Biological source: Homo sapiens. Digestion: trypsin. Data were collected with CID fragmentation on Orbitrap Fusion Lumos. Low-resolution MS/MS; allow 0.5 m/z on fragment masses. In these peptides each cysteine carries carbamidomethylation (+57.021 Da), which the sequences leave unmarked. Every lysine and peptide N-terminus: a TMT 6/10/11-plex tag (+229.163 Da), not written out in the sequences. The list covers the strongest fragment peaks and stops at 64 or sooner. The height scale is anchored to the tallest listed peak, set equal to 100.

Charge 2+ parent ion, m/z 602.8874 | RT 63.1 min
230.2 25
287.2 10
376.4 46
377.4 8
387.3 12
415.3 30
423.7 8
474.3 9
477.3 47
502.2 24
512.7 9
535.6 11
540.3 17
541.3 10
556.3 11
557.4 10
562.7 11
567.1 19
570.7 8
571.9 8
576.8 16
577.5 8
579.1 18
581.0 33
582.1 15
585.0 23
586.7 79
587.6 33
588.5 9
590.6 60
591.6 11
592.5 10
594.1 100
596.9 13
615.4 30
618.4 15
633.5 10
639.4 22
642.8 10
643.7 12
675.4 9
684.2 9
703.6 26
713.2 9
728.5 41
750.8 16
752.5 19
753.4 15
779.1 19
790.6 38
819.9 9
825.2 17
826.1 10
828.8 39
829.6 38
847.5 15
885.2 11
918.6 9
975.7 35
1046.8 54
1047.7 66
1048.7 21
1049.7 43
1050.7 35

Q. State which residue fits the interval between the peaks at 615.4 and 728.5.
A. The step is 113.1; leucine or isoleucine (L/I) has residue mass 113.1 and matches it.

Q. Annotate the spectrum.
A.
ion	m/z
y1 +K	376.4
y2 +T	477.3
y3 +L	590.6
y4 +L	703.6
y5 +S	790.6
y6 +Q	918.6
b1 +G	287.2
b2 +Q	415.3
b3 +S	502.2
b4 +L	615.4
b5 +L	728.5
a2	387.3
a3	474.3
precursor-H2O 2+	594.1
y1 13C	377.4
y3 13C	591.6

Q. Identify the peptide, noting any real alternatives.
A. GQSLLTK (99%)